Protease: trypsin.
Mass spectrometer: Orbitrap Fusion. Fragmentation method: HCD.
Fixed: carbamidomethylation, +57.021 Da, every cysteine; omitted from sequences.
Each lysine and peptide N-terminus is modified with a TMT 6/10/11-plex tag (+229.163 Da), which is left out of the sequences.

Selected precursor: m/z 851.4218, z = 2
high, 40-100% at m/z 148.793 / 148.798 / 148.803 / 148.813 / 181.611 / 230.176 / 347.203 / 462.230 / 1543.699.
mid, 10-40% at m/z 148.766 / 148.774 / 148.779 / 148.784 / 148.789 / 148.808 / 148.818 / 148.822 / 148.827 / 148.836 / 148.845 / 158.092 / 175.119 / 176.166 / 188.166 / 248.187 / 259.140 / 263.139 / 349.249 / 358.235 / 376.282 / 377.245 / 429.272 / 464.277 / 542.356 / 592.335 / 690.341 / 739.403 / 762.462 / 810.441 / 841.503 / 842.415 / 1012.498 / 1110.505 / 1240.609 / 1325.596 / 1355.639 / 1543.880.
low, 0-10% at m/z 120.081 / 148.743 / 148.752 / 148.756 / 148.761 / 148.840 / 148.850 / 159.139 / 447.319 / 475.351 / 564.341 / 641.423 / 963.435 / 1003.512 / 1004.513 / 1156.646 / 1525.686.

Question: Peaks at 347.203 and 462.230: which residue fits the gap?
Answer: Peak-to-peak difference 115.027; matches aspartate (D), residue mass 115.027.

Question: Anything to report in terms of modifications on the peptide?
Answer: Negative.

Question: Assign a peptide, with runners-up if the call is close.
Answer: {"FSQFASDLDDATR": "firm"}

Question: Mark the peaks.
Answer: 120.081: imm. F, 158.092: y1-NH3+, 175.119: y1+, 259.140: y2-NH3+, 347.203: y3+, 349.249: a1+, 377.245: b1+, 462.230: y4+, 464.277: b2+, 564.341: a3+, 592.335: b3+, 690.341: y6+, 739.403: b4+, 810.441: b5+, 842.415: parent-H2O++, 963.435: y9+, 1012.498: b7+, 1110.505: y10+, 1240.609: b9+, 1325.596: y12+, 1355.639: b10+